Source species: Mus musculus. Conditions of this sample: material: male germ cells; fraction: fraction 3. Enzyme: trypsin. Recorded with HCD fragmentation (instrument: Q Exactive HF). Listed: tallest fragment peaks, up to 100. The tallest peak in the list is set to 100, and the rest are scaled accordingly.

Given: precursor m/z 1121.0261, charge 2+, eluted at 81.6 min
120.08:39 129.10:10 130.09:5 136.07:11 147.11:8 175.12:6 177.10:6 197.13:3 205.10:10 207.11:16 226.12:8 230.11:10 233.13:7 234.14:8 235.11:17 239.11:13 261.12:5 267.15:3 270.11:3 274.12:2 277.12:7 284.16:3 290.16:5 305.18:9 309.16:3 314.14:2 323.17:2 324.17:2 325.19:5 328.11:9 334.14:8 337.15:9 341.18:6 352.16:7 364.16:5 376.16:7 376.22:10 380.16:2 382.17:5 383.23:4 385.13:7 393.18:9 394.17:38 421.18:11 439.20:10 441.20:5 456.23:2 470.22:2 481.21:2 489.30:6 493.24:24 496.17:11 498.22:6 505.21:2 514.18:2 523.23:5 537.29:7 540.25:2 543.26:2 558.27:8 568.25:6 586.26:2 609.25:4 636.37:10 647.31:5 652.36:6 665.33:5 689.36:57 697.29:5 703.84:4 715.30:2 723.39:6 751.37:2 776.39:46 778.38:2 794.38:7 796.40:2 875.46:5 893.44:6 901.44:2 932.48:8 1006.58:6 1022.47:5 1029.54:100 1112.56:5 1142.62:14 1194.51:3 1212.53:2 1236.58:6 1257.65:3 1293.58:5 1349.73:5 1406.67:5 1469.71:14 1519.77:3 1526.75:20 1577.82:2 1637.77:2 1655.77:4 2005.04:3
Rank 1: SFFGFEGPDDLPGVSPVVC(+57.02)SK, firm, 99%
Mods: carbamidomethylation on C19; Calculated monoisotopic mass: 2240.0460 Da; Precursor mass error: -3.7 ppm; From protein: Sororin (Cdca5, Q9CPY3); Position in protein: 164-184; Neutral mass: 2240.038 Da
Explained peaks:
- 120.08: imm(F)
- 129.10: y1-H2O
- 130.09: y1-NH3
- 147.11: y1
- 177.10: internal FG-CO
- 197.13: internal PV
- 205.10: internal FG
- 207.11: a2
- 234.14: y2
- 235.11: b2
- 270.11: internal GPD
- 277.12: internal FE
- 284.16: internal VSP
- 328.11: internal PDD
- 334.14: internal GFE
- 341.18: internal PGVS
- 352.16: internal FFG
- 364.16: b3-H2O
- 376.16: y3-H2O
- 382.17: b3
- 383.23: internal VSPV
- 385.13: internal GPDD
- 394.17: y3
- 421.18: b4-H2O
- 439.20: b4
- 441.20: internal PDDL
- 456.23: internal PVVC(+57.02)
- 481.21: internal FGFE
- 493.24: y4
- 543.26: internal PVVC(+57.02)S
- 558.27: a5
- 568.25: b5-H2O
- 586.26: b5
- 689.36: y6
- 697.29: b6-H2O
- 715.30: b6
- 776.39: y7
- 875.46: y8
- 932.48: y9
- 1029.54: y10
- 1142.62: y11
- 1194.51: b11-H2O
- 1257.65: y12
- 1469.71: y14
- 1526.75: y15
- 1637.77: y16-H2O